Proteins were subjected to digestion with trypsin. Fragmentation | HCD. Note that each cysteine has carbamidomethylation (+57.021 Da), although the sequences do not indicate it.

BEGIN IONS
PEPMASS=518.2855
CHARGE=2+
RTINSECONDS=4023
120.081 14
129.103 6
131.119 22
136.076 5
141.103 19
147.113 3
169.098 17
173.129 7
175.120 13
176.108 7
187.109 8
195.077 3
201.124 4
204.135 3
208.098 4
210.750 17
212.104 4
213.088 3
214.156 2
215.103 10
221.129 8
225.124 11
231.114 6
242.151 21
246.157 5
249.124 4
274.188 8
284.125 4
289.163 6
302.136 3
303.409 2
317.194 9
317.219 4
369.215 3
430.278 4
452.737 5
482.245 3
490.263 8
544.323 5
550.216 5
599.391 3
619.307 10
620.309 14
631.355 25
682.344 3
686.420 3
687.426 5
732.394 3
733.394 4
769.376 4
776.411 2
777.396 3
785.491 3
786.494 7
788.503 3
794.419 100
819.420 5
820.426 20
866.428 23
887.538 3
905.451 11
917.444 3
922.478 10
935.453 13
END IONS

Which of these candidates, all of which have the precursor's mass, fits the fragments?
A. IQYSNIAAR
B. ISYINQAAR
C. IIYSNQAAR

Candidate A, IQYSNIAAR.

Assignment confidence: firm
Annotated peaks: 794.419 is y7; 631.355 is y6; 242.151 is b2; 175.120 is y1; 905.451 is y8-NH3; 225.124 is b2-NH3; 922.478 is y8; 317.194 is y3; 544.323 is y5; 136.076 is immonium Y; 452.737 is y8-H2O^2; 246.157 is y2; 430.278 is y4; 777.396 is y7-NH3; 214.156 is a2; 776.411 is y7-H2O